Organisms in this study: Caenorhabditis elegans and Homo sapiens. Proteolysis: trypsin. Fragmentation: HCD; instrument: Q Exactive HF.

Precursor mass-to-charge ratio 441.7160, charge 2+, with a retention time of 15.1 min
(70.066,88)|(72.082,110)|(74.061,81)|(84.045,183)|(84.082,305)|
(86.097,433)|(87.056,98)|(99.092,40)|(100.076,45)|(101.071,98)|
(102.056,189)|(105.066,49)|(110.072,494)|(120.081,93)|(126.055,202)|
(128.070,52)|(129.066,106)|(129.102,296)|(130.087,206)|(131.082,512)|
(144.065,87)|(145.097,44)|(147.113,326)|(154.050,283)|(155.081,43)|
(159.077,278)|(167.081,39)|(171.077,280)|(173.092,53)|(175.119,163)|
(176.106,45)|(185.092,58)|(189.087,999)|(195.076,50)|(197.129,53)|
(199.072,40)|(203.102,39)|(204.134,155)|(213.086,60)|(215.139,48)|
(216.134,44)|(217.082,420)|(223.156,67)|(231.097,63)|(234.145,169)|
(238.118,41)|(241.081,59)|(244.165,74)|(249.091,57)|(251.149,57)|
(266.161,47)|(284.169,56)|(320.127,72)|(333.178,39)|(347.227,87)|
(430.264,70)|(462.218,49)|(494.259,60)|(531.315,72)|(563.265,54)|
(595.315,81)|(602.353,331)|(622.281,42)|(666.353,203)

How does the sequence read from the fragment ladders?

From precursor m/z 441.7160 and charge 2+, the neutral mass comes to 881.417 Da.

y series, reading in from the C-terminus, initial value water plus a proton (19.018):
y1 147.113: +128.095 = K
y2 234.145: +87.032 = S
y3 347.227: +113.082 = L/I
y4 494.259: +147.032 = M(+15.99)
y5 595.315: +101.056 = T
y6 666.353: +71.038 = A
The gap from the last y ion to the whole peptide (MH+) is 216.07, which corresponds to tentatively D + T, or E + S, order unknown

Reading, N- to C-terminus: {216.07}ATM(ox)LSK (unresolved stretches are given as masses). Read L as L or I.

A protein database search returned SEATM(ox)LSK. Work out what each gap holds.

216.07 Da is SE, whose residues add up to 216.075.
Calculated mass 881.416 Da; observed 881.417 Da.

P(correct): 99%
Fragment ions: a2 = 189.09 | immonium L/I = 86.10 | b2 = 217.08 | y6-CH4SO = 602.35 | y1 = 147.11 | immonium K-NH3 = 84.08 | y1-H2O = 129.10 | y1-NH3 = 130.09 | y6 = 666.35 | immonium E = 102.06 | immonium E-H2O = 84.05 | y2 = 234.15 | y3 = 347.23 | y5 = 595.32 | immonium T = 74.06 | y5-CH4SO = 531.32 | int ATM(ox) = 320.13 | y4-CH4SO = 430.26 | y4 = 494.26 | y2-H2O = 216.13 | b2-H2O = 199.07